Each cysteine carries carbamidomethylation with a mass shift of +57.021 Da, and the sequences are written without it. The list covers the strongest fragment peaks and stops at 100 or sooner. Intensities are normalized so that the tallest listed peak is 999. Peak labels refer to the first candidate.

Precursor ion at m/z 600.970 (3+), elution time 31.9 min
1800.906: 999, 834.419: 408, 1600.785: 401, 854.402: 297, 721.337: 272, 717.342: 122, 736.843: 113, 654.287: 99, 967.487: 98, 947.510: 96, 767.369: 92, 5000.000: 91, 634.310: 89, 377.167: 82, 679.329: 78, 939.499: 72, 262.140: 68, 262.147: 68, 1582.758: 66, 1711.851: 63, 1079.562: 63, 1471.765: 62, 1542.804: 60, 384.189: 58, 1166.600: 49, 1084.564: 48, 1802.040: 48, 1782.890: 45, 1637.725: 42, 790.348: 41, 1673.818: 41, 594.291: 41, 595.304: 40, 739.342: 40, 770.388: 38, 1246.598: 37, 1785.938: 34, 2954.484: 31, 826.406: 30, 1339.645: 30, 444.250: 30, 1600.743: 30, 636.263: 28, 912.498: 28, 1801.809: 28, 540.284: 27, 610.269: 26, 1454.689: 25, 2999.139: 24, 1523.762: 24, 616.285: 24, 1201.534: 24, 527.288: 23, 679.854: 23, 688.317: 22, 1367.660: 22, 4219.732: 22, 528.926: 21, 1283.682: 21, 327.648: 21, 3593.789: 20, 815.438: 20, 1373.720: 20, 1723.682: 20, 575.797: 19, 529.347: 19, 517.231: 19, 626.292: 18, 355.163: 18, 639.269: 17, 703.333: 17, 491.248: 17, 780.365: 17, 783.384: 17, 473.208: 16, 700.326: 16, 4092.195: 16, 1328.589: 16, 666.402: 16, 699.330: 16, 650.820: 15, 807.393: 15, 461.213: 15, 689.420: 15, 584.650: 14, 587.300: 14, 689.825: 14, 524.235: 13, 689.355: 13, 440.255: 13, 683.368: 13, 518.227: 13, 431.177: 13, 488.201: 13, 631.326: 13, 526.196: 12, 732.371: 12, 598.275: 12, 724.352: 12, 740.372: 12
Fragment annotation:
- y2 +DK, 262.140
- y3 +D, 377.167
- y6 +GSI, 634.310
- y7 +S, 721.337
- y8 +I, 834.419
- y9 +I, 947.510
- y10 +H, 1084.564
- y12^2+ +SE, 650.820
- y13^2+ +G, 679.329
- y14^2+ +D, 736.843
- y15 +K, 1600.785
- b4, 444.250
- b7 +GSE, 717.342
- b8 +H, 854.402
- b9 +I, 967.487
- b15^2+, 770.388
- y7-H2O, 703.333
- y13-H2O, 1339.645
- y14-H2O, 1454.689
- y15-H2O, 1582.758
- b7-H2O, 699.330
- b11-NH3^2+, 575.797
- a8, 826.406
- precursor, 1800.906
- internal SIDD, 431.177
Potential peptides:
- SLKDGSEHIISGSIDDK: confident, 99%
Molecular formula: C75H125N21O30
Theoretical neutral mass: 1799.8901 Da
Share of listed intensity explained: 61%
Backbone bonds with an ion: 11 of 16
Residues whose order the peaks leave open: S1-L2, S6-E7, G12-I14, D16-K17

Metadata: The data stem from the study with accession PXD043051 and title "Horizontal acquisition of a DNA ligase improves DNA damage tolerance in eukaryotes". The sample was sourced from Adineta vaga. Digestion of the proteins employed trypsin. The spectra were recorded on timsTOF Pro.